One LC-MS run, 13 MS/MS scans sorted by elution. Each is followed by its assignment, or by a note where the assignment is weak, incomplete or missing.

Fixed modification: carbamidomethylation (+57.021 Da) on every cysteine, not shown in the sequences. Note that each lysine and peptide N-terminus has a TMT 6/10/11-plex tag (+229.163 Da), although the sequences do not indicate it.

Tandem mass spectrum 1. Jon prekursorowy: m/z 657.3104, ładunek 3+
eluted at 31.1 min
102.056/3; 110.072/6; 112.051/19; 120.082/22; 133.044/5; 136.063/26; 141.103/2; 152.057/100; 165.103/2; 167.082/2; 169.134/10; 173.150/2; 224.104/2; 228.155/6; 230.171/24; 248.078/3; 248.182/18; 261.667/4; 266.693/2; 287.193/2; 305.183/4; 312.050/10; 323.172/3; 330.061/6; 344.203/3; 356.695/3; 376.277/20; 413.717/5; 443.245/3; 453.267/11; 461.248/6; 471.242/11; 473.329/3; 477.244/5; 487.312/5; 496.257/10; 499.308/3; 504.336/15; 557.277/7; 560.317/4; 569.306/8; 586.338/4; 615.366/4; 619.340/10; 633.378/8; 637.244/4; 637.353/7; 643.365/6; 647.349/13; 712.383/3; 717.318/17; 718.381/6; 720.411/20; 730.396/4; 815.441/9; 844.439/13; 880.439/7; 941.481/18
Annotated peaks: 102.056 (imm E), 120.082 (imm F), 133.044 (imm C(cam)), 230.171 (cleaved tag), 376.277 (y1), 487.312 (y2-17), 499.308 (b3-98), 504.336 (y2), 586.338 (b4-98), 615.366 (y3-18), 633.378 (y3), 643.365 (b5-98), 720.411 (y4), 730.396 (b6-98), 844.439 (b7-98), 880.439 (y5)
Candidates, best first:
1. SLS[+79.9663]SGSNFCSEQK isolated at M+1, low
2. SLSS[+79.9663]GSNFCSEQK isolated at M+1, very low
3. S[+79.9663]LSSGSNFCSEQK isolated at M+1, very low
4. SLSSGS[+79.9663]NFCSEQK isolated at M+1, very low

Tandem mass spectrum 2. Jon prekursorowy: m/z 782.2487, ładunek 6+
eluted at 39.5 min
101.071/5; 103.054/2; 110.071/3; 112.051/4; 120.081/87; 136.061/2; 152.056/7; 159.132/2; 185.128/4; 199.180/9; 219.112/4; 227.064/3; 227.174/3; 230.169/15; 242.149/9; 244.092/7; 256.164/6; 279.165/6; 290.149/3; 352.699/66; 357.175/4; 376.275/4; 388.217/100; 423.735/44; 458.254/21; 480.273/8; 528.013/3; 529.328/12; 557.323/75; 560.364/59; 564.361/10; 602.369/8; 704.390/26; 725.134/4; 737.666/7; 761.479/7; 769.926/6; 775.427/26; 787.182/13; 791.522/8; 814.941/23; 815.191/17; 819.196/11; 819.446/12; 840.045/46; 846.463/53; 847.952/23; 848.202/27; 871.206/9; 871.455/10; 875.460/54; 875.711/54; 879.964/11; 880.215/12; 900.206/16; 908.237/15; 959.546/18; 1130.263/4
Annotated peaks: 101.071 (imm Q), 110.071 (imm H), 120.081 (imm F), 185.128 (int. AL), 199.180 (int. LI-28), 219.112 (int. FA), 227.174 (int. LI), 230.169 (cleaved tag), 242.149 (int. IQ), 244.092 (int. QD), 256.164 (int. AAL), 290.149 (int. FAA), 357.175 (int. IQD), 376.275 (y1), 458.254 (b3), 528.013 (y8^3), 529.328 (a4), 557.323 (b4), 560.364 (y9^3), 564.361 (y6^2), 602.369 (y3), 704.390 (b5), 725.134 (y11^3), 775.427 (b6), 791.522 (y8^2), 840.045 (y9^2), 846.463 (b7), 959.546 (b8)
Candidates, best first:
1. GGNVFAALIQDQS[+79.9663]EEEEEEEKHPPKPAKPEK isolated at M+2, medium
2. GGNVFAALIQDQ[+0.9840]S[+79.9663]EEEEEEEKHPPKPAKPEK isolated at M+1, very low
3. GGNVFAALIQ[+0.9840]DQS[+79.9663]EEEEEEEKHPPKPAKPEK isolated at M+1, very low

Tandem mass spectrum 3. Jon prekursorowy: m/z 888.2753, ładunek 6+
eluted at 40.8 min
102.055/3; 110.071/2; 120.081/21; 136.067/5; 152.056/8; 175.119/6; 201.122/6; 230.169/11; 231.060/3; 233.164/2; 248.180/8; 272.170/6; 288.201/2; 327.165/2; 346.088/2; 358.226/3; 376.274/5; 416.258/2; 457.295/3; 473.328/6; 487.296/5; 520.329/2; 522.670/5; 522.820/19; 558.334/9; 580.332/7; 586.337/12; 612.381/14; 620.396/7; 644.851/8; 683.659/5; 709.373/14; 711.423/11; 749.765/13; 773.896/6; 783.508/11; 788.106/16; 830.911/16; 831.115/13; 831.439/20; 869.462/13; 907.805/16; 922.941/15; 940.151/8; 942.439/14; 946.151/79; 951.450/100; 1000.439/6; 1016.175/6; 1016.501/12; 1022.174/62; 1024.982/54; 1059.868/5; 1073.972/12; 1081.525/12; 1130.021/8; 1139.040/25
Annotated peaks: 102.055 (imm E), 120.081 (imm F), 175.119 (y1), 230.169 (cleaved tag), 231.060 (int. DD), 288.201 (y2), 346.088 (int. DDD), 358.226 (b1), 416.258 (y3), 457.295 (b2), 487.296 (y4), 522.670 (b8^3), 522.820 (y7^2), 558.334 (y5), 580.332 (y8^2), 586.337 (b3), 612.381 (b11^3), 644.851 (y9^2), 709.373 (y10^2), 711.423 (b14^3), 749.765 (b15^3), 773.896 (y11^2), 788.106 (b16^3), 830.911 (y12^2), 831.115 (b17^3), 869.462 (b18^3), 907.805 (b19^3), 922.941 (y14-98^2), 946.151 (b20^3), 951.450 (y15-98^2), 1000.439 (y15^2), 1022.174 (b22^3), 1024.982 (y16-98^2), 1059.868 (b23^3), 1073.972 (y16^2), 1081.525 (y17-98^2), 1139.040 (y18-98^2)
Candidates, best first:
1. QVEPPAKKPATPAEDDEDDDIDLFGS[+79.9663]DNEEEDKEAAQLR isolated at M+1, high

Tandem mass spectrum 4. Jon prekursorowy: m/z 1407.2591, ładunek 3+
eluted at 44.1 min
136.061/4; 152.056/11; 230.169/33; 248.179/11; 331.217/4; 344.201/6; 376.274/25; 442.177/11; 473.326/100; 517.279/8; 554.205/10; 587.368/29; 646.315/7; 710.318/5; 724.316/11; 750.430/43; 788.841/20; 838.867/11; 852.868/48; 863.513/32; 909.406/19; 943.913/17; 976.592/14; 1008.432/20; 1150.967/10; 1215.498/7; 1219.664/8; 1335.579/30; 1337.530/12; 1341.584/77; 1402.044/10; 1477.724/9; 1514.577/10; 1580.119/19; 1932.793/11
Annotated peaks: 230.169 (cleaved tag), 331.217 (b1), 376.274 (y1), 473.326 (y2), 517.279 (b3), 587.368 (y3), 646.315 (b4), 724.316 (b10^2), 750.430 (y4), 788.841 (b11^2), 852.868 (b12^2), 863.513 (y5), 909.406 (b13^2), 943.913 (b14-98^2), 976.592 (y6), 1008.432 (b15-98^2)
Candidates, best first:
1. TGEEREEEEEEQIS[+79.9663]ESES[+79.9663]EDEENEIIYNPK isolated at M+2, low
2. TGEEREEEEEEQIS[+79.9663]ES[+79.9663]ESEDEENEIIYNPK isolated at M+2, very low
3. TGEEREEEEEEQISES[+79.9663]ES[+79.9663]EDEENEIIYNPK isolated at M+2, very low

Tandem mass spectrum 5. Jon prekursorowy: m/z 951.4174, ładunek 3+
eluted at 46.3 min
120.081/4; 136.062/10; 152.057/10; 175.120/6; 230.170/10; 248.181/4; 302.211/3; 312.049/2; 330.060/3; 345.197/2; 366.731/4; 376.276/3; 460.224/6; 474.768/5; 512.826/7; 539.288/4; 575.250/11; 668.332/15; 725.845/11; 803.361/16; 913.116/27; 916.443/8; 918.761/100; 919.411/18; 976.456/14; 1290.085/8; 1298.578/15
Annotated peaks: 120.081 (imm F), 175.120 (y1), 230.170 (cleaved tag), 302.211 (y3^2), 345.197 (b1), 366.731 (y4^2), 460.224 (b2), 474.768 (y6^2), 539.288 (y7^2), 575.250 (b3), 668.332 (y9^2), 725.845 (y10^2), 803.361 (b5), 916.443 (b6), 918.761 (precursor-98^3), 976.456 (y15-98^2)
Candidates, best first:
1. DDDIDLFGS[+79.9663]DDEEESEEAKR, high

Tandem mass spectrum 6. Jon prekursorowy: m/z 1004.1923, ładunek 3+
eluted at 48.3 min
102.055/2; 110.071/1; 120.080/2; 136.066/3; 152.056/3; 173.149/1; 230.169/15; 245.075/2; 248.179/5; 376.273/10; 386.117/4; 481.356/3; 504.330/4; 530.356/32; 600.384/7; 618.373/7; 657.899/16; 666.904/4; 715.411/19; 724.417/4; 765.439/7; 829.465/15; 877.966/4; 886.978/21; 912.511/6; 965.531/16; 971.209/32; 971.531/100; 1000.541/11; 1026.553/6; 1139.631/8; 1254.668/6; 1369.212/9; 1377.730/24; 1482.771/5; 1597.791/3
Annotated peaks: 120.080 (imm F), 230.169 (cleaved tag), 376.273 (y1), 504.330 (y2), 530.356 (b3^2), 600.384 (b5-98^2), 618.373 (y3), 657.899 (b6-98^2), 715.411 (b7-98^2), 765.439 (y4), 829.465 (b9-98^2), 886.978 (b10-98^2), 912.511 (y5), 971.209 (precursor-98^3), 1000.541 (b12-98^2), 1026.553 (y6), 1139.631 (y7), 1254.668 (y8), 1482.771 (y10), 1597.791 (y11)
Candidates, best first:
1. KKDAS[+79.9663]DDLDDLNFFNQK isolated at M+1, high

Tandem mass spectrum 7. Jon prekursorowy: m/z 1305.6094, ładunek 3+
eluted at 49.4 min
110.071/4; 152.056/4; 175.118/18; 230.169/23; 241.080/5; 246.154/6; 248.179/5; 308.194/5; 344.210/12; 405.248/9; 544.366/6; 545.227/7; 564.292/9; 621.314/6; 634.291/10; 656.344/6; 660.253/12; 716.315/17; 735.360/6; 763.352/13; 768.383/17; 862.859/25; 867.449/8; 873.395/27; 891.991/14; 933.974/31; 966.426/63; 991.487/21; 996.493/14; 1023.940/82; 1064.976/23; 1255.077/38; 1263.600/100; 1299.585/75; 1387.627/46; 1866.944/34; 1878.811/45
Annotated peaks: 175.118 (y1), 230.169 (cleaved tag), 344.210 (b1), 564.292 (b3), 621.314 (b4), 634.291 (y5), 768.383 (b5), 867.449 (b6), 873.395 (b13^2), 933.974 (y14^2), 966.426 (b15^2), 991.487 (y15^2), 996.493 (b7), 1023.940 (b16^2), 1255.077 (y20-17^2), 1263.600 (y20^2), 1387.627 (b10), 1866.944 (y14)
Candidates, best first:
1. NGYGFVEFEDSRDADDAVYELNGKELCGER isolated at M+2, fairly high

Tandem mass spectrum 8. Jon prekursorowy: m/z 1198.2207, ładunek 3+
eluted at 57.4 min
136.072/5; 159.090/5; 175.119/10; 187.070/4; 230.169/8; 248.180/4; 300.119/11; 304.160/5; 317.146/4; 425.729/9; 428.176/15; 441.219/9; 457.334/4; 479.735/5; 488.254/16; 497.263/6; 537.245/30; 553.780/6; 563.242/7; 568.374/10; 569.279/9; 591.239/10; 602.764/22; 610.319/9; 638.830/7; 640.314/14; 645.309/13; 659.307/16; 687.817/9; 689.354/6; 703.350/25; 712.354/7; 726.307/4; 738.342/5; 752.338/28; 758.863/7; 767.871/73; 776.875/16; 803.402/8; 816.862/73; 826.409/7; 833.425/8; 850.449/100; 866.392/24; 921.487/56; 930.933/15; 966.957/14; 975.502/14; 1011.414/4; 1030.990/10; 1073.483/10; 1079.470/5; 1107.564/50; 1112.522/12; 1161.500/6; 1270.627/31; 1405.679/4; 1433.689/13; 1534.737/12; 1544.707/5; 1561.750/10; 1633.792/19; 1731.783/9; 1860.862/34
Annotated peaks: 159.090 (imm W), 175.119 (y1), 187.070 (int. GE), 230.169 (cleaved tag), 300.119 (int. PSD), 304.160 (y2), 425.729 (y7^2), 428.176 (int. PSDQ), 441.219 (y3), 479.735 (b5^2), 488.254 (b6-98^2), 537.245 (b6^2), 553.780 (b7-98^2), 568.374 (b3-98), 569.279 (y4), 591.239 (int. PSDQY), 602.764 (b7^2), 610.319 (b8-98^2), 638.830 (b9-98^2), 640.314 (y5), 659.307 (b8^2), 687.817 (b9^2), 703.350 (b10-98^2), 752.338 (b10^2), 767.871 (b11-98^2), 816.862 (b11^2), 833.425 (y7-17), 850.449 (y7), 866.392 (b12^2), 921.487 (y8), 930.933 (y15^2), 966.957 (b15-98^2), 975.502 (b6-98), 1030.990 (b16-98^2), 1073.483 (b6), 1107.564 (y9), 1112.522 (b17-98^2), 1161.500 (b17^2), 1270.627 (y10), 1433.689 (y11), 1534.737 (b11-98), 1561.750 (y12), 1633.792 (b12-98), 1731.783 (b12), 1860.862 (y15)
Candidates, best first:
1. LRS[+79.9663]YEDMIGEEVPSDQYYWAPLAQHER isolated at M+1, high

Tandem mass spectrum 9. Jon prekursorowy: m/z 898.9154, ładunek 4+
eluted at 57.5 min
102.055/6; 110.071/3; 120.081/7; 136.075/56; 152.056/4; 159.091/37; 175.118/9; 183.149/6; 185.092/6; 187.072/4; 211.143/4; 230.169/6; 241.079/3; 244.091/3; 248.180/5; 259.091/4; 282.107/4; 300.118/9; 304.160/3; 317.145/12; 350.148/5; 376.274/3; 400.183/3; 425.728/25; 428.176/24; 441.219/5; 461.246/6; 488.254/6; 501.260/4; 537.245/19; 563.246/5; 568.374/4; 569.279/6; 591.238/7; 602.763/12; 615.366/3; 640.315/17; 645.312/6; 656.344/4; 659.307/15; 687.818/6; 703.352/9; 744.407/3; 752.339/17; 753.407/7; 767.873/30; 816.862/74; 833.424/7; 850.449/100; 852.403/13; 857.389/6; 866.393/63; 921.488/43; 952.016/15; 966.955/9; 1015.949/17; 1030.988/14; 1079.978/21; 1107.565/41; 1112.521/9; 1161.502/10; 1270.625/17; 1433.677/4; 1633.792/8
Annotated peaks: 102.055 (imm E), 110.071 (imm H), 136.075 (imm Y), 159.091 (imm W), 175.118 (y1), 183.149 (int. PL-28), 185.092 (int. PS), 187.072 (int. GE), 211.143 (int. PL), 230.169 (cleaved tag), 241.079 (int. EE-18), 244.091 (int. DQ), 259.091 (int. EE), 282.107 (int. PSD-18), 300.118 (int. PSD), 304.160 (y2), 350.148 (int. YW), 425.728 (y7^2), 428.176 (int. PSDQ), 441.219 (y3), 461.246 (y8^2), 488.254 (b6-98^2), 537.245 (b6^2), 568.374 (b3-98), 569.279 (y4), 591.238 (int. PSDQY), 602.763 (b7^2), 640.315 (y5), 659.307 (b8^2), 687.818 (b9^2), 703.352 (b10-98^2), 752.339 (b10^2), 767.873 (b11-98^2), 816.862 (b11^2), 833.424 (y7-17), 850.449 (y7), 857.389 (b12-18^2), 866.393 (b12^2), 921.488 (y8), 966.955 (b15-98^2), 1015.949 (b15^2), 1030.988 (b16-98^2), 1079.978 (b16^2), 1107.565 (y9), 1112.521 (b17-98^2), 1161.502 (b17^2), 1270.625 (y10), 1633.792 (b12-98)
Candidates, best first:
1. LRS[+79.9663]YEDMIGEEVPSDQYYWAPLAQHER isolated at M+1, high

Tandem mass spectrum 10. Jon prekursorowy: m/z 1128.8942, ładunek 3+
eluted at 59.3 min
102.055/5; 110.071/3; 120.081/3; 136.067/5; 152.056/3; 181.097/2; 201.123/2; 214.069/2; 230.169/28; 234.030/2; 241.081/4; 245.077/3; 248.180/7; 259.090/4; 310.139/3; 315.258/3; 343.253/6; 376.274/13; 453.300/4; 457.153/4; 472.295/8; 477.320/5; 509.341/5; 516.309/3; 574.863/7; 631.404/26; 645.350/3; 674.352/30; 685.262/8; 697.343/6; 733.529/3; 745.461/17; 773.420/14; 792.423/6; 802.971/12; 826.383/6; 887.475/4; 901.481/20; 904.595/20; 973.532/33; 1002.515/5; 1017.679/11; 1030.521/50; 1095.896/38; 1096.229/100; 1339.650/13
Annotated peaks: 102.055 (imm E), 230.169 (cleaved tag), 245.077 (int. ED), 315.258 (a1), 343.253 (b1), 376.274 (y1), 457.153 (int. PEDD), 472.295 (b2), 509.341 (y5^2), 574.863 (y6^2), 631.404 (y7^2), 674.352 (b4), 685.262 (int. PEDDLD), 733.529 (y2), 745.461 (y9^2), 773.420 (b5), 802.971 (y10^2), 901.481 (b6), 904.595 (y4), 973.532 (y13^2), 1017.679 (y5), 1030.521 (b7), 1339.650 (b10-98)
Candidates, best first:
1. IESDVQEPT[+79.9663]EPEDDLDIMLGNKK isolated at M+2, high

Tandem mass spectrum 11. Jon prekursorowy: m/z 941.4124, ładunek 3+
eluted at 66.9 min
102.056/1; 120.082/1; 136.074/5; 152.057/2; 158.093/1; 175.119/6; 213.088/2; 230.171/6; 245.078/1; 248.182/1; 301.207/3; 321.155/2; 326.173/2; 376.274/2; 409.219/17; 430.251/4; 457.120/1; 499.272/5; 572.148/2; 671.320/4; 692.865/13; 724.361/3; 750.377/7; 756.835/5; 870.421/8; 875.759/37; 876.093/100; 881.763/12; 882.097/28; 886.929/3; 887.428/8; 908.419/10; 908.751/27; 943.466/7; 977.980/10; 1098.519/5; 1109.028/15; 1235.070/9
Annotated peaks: 102.056 (imm E), 136.074 (imm Y), 158.093 (y1-17), 175.119 (y1), 230.171 (cleaved tag), 301.207 (b1), 321.155 (y2-17), 409.219 (y3), 430.251 (b2), 499.272 (b3-98), 671.320 (b5-98), 692.865 (y11^2), 724.361 (y6), 750.377 (y12^2), 886.929 (y15^2), 887.428 (y7), 908.419 (precursor-98^3), 908.751 (precursor-98^3 isotope), 943.466 (y16^2), 977.980 (y17-98^2)
Candidates, best first:
1. AES[+79.9663]GDS[+79.9663]LGSEDRDLLYSIDAYR isolated at M+1, high

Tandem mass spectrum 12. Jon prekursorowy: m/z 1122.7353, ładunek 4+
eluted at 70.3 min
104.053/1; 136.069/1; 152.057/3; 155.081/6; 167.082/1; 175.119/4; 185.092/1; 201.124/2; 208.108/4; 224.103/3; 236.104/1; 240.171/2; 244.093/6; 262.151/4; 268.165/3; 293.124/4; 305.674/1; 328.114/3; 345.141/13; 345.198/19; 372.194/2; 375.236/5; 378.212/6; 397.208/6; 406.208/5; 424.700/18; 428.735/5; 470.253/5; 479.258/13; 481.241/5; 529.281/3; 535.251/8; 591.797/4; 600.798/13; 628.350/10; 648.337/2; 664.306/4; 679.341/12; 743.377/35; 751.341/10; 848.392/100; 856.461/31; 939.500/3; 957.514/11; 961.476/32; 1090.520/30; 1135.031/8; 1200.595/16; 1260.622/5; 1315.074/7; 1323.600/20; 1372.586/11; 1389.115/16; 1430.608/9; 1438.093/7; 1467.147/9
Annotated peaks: 104.053 (imm M), 155.081 (int. PG), 167.082 (int. PS-18), 175.119 (y1), 185.092 (int. PS), 201.124 (int. LS), 244.093 (int. QD), 262.151 (y2), 268.165 (int. PGL), 345.141 (int. TQD), 345.198 (b1), 375.236 (y3), 397.208 (int. PGLE), 424.700 (y7^2), 481.241 (y8^2), 529.281 (b3), 628.350 (b4), 664.306 (y5), 679.341 (y12^2), 743.377 (b5), 751.341 (y6), 848.392 (y7), 856.461 (b6), 939.500 (b7-18), 957.514 (b7), 961.476 (y8), 1090.520 (y9), 1135.031 (b18-98^2), 1200.595 (b9), 1260.622 (y11), 1315.074 (b20^2), 1323.600 (b21-98^2), 1372.586 (b21^2), 1389.115 (b22-98^2)
Candidates, best first:
1. DPSVDITQDLVDES[+79.9663]EEERFDDMSS[+79.9663]PGLELPSCELSR isolated at M+2, fairly high
2. DPSVDITQDLVDES[+79.9663]EEERFDDMS[+79.9663]SPGLELPSCELSR isolated at M+2, very low

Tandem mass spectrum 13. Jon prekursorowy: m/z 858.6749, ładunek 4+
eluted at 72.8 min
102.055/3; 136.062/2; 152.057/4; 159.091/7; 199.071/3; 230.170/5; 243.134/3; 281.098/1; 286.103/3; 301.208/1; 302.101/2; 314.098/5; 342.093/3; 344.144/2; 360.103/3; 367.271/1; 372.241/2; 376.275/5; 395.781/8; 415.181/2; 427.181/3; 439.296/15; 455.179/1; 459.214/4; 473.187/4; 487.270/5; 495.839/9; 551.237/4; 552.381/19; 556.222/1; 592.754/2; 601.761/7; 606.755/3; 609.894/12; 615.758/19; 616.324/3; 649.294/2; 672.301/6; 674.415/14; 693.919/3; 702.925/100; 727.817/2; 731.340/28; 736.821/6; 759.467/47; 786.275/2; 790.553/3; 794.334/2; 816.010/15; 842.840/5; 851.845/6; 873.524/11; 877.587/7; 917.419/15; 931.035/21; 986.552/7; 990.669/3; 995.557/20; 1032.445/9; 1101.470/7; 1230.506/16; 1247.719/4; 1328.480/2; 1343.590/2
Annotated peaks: 102.055 (imm E), 159.091 (imm W), 230.170 (cleaved tag), 243.134 (int. EL), 301.208 (b1), 342.093 (int. DED-18), 344.144 (int. DDL), 360.103 (int. DED), 367.271 (y2^2), 372.241 (b2), 376.275 (y1), 395.781 (y3^2), 415.181 (int. LGED), 439.296 (y4^2), 473.187 (int. LEDD), 487.270 (b3), 495.839 (y5^2), 552.381 (y6^2), 609.894 (y7^2), 674.415 (y8^2), 693.919 (y9-18^2), 702.925 (y9^2), 731.340 (b5), 759.467 (y10^2), 790.553 (y3), 816.010 (y11^2), 873.524 (y12^2), 877.587 (y4), 917.419 (b6), 931.035 (y13^2), 986.552 (y14-18^2), 990.669 (y5), 995.557 (y14^2), 1032.445 (b7), 1101.470 (b8-98), 1230.506 (b9-98), 1328.480 (b9), 1343.590 (b10-98)
Candidates, best first:
1. AADEDWDS[+79.9663]ELEDDLLGEDLLSGKK isolated at M+1, high

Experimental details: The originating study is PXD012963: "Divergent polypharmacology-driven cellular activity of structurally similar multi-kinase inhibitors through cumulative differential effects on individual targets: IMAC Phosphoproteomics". The sample was taken from Homo sapiens. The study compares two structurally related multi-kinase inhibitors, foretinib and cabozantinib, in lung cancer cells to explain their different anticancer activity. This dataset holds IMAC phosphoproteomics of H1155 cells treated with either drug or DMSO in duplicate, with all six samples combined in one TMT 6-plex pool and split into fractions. Sample details: strain: NCI-H1155; material: cells; health: lung cancer cell line; dose: 1 µM; time: 3 h; extract: IMAC phosphopeptide enrichment; tmt channels: DMSO vehicle, foretinib, cabozantinib (duplicates each). Digestion of the proteins employed trypsin. The measurements were made on Q Exactive.